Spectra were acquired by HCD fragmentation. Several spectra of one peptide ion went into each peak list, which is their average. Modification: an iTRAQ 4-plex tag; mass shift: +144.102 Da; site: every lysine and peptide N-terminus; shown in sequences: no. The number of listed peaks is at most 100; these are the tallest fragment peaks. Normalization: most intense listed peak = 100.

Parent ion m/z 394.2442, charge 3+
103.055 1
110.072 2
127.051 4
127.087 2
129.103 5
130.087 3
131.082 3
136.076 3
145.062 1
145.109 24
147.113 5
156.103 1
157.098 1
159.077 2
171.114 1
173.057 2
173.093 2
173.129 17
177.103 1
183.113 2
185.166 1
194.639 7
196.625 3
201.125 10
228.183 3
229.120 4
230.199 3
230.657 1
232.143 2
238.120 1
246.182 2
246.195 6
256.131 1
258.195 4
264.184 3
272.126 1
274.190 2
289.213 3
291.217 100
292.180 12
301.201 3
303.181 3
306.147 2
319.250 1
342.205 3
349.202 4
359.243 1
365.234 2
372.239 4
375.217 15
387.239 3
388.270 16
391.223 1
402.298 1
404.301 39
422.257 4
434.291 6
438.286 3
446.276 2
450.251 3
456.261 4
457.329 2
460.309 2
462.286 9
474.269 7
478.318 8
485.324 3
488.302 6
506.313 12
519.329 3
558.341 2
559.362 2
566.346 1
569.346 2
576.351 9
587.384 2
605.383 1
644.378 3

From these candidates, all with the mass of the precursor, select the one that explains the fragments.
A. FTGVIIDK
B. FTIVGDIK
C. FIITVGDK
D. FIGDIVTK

B = FTIVGDIK. The number of matched b and y ions is 4 for A, 7 for B, 3 for C and 3 for D.

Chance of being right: 99%
Peak identities:
291.217  y1
404.301  y2
519.329  y3
576.351  y4
292.180  b1
506.313  b3
605.383  b4
274.190  y1-17
558.341  y4-18
375.217  b2-18
488.302  b3-18
264.184  a1
365.234  a2
478.318  a3
129.103  int VG-28
145.062  int GD-28
157.098  int VG
173.057  int GD
201.125  int DI-28
229.120  int DI
272.126  int VGD
145.109  intact tag